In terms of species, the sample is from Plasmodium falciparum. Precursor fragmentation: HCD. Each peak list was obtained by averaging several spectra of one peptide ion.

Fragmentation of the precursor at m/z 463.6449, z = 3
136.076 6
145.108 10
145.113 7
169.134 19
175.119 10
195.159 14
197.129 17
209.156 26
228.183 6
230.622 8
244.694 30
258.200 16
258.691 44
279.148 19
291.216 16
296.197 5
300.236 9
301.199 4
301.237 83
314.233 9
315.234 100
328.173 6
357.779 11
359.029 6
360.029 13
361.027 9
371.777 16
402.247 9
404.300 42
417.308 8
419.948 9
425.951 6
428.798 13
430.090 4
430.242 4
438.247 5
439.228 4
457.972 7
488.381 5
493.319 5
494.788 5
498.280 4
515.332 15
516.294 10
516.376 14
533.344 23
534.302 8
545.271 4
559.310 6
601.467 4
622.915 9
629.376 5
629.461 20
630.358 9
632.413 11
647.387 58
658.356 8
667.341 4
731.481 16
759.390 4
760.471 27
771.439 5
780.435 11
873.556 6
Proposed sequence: (itraq4)-K(itraq4)VLLNELK(itraq4)
Assignment confidence: 0.99
Competing matches: none found
Mods: an iTRAQ 4-plex tag on the N-terminus, an iTRAQ 4-plex tag on K1 and an iTRAQ 4-plex tag on K8
Formula: C56[13C]9H117N14[15N]3O15
Matched intensity: 51%
Labelled peaks:
145.108: cleaved tag
209.156: b1²⁺
258.691: b2²⁺
291.216: y1
315.234: b3²⁺
371.777: b4²⁺
404.300: y2
417.308: b1
428.798: b5²⁺
457.972: precursor-NH3³⁺
488.381: a2
493.319: b6²⁺
515.332: y3-H2O
516.376: b2
533.344: y3
601.467: a3
629.376: y4-H2O
629.461: b3
630.358: y4-NH3
647.387: y4
760.471: y5
873.556: y6